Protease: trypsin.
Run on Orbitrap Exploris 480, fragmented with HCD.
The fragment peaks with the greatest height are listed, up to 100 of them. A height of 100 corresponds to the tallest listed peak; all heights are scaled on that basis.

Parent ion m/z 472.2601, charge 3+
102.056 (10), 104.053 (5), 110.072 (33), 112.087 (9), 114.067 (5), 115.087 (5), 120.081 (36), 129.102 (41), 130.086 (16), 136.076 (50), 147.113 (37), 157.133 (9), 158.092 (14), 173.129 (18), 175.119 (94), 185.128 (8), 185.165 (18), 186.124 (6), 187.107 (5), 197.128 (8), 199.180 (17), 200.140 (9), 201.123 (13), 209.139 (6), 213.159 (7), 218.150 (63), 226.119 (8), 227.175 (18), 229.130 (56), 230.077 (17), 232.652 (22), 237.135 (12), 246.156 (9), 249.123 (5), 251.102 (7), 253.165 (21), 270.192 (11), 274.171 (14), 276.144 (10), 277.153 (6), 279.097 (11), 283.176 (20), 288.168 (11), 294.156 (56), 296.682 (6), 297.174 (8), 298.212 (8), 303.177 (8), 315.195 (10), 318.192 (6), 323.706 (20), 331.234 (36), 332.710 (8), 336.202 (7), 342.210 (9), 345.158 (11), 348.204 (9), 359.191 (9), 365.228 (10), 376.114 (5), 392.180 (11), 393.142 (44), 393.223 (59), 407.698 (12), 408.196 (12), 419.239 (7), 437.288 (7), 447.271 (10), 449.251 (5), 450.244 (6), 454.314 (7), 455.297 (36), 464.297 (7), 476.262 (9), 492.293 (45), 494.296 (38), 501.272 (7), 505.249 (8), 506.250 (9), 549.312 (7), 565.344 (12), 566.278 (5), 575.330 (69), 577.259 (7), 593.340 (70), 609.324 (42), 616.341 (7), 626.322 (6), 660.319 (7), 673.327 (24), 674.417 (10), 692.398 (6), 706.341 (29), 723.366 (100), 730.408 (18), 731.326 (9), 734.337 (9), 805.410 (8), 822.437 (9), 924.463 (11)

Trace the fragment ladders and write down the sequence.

The precursor at m/z 472.2601, charge 3+, has a neutral mass of 1413.758 Da.

Reading from the C-terminal end, the y series starts at water plus a proton (19.018):
y1 147.113: +128.095 = K
y2 218.150: +71.037 = A
y3 331.234: +113.084 = L/I
y4 494.296: +163.062 = Y
y5 609.324: +115.028 = D
y6 723.366: +114.042 = N
y7 822.437: +99.071 = V
From the last y ion to the intact peptide (MH+): 592.33 = a stretch of undetermined residues

b series, reading in from the N-terminus, initial value a proton (1.007):
b? 294.156: +293.149 = tentatively H + R, order unknown
b? 393.223: +99.067 = V
b? 492.293: +99.070 = V
b? 593.340: +101.047 = T

Putting the steps together: [293.149 Da]VVTVNDYLAK. This is not a full sequence. L is written for L/I.

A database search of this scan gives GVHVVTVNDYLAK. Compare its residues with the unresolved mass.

- GVH: calculated 293.149, observed 293.149
The whole peptide comes to 1413.762 Da, against 1413.758 measured.

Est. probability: 99%
Interpreted peaks: [(147.113, "y1"), (218.150, "y2"), (331.234, "y3"), (494.296, "y4"), (609.324, "y5"), (723.366, "y6"), (822.437, "y7"), (294.156, "b3"), (393.223, "b4"), (492.293, "b5"), (593.340, "b6"), (297.174, "b6++"), (130.086, "y1-NH3"), (200.140, "y2-H2O"), (201.123, "y2-NH3"), (706.341, "y6-NH3"), (805.410, "y7-NH3"), (276.144, "b3-H2O"), (575.330, "b6-H2O"), (288.168, "b6-H2O++"), (626.322, "b12-NH3++"), (129.102, "a2"), (365.228, "a4"), (464.297, "a5"), (565.344, "a6"), (157.133, "int. LA-CO"), (185.128, "int. LA"), (209.139, "int. VH-CO"), (230.077, "int. ND"), (237.135, "int. VH"), (251.102, "int. DY-CO"), (277.153, "int. YL"), (279.097, "int. DY"), (336.202, "int. VHV"), (392.180, "int. DYL"), (393.142, "int. NDY"), (110.072, "immonium H"), (136.076, "immonium Y")]